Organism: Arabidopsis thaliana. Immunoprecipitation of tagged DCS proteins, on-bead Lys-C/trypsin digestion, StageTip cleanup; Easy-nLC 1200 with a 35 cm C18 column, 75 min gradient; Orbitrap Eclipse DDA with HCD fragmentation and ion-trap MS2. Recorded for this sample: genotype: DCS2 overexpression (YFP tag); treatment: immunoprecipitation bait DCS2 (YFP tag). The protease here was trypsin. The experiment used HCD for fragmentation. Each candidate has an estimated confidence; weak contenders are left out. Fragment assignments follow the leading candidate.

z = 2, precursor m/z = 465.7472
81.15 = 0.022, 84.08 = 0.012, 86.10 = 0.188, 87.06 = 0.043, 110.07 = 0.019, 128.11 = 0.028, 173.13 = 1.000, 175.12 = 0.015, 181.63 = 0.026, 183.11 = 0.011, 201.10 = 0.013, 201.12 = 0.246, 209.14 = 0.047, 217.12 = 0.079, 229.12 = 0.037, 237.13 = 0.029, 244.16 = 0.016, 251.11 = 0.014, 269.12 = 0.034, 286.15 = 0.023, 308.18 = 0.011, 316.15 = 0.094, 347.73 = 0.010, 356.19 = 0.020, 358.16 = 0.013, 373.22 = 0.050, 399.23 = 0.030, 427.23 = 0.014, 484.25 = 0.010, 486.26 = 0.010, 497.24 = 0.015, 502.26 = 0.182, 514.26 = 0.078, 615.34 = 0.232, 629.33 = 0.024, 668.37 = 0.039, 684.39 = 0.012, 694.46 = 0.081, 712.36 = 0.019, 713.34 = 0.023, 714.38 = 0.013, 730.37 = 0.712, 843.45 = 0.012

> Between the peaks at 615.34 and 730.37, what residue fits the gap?
The residue mass of aspartate (D) is 115.03, which matches the gap of 115.03.

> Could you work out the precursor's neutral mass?
From (m/z − 1.00728) × 2 we get 929.480 Da.

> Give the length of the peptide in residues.
Residue count: 8.

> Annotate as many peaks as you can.
217.12 (y2 +PT), 373.22 (y3 +R), 502.26 (y4 +E), 615.34 (y5 +I), 308.18 (y5^2+), 730.37 (y6 +D), 843.45 (y7 +L), 201.12 (b2 +SL), 316.15 (b3 +D), 714.38 (b6 +IER), 356.19 (y3-NH3), 484.25 (y4-H2O), 712.36 (y6-H2O), 713.34 (y6-NH3), 183.11 (b2-H2O), 173.13 (a2), 229.12 (int. LD), 286.15 (int. ER), 358.16 (int. DIE), 399.23 (int. IER), 514.26 (int. DIER), 86.10 (Imm-L/I)

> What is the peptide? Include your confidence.
  SLDIERPT: 99%

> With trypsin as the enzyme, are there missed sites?
Missed cleavages: none.

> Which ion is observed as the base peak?
Identity of m/z 173.13: a2 - the first 2 residues (SL), charge 1+, minus CO.

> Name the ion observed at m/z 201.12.
Assignment for m/z 201.12: b2, i.e. the first 2 residues (SL), charge 1+.